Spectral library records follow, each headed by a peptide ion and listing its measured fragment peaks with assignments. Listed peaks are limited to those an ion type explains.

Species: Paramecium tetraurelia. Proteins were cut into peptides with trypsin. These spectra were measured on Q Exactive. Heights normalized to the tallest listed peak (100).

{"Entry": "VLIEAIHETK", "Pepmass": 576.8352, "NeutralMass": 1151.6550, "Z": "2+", "masses": [110.072,129.102,147.112,213.160,326.245,470.759,514.263,527.301,627.347,698.380,809.419,827.426,905.503,940.511,1053.596], "heights": [16,100,26,49,5,42,14,24,10,31,7,57,5,81,8], "ion": ["immonium H","y1-H2O","y1","b2","b3","y8(2+)","y4","y9(2+)","y5","y6","y7-H2O","y7","b8","y8","y9"]}
Assignment confidence: very high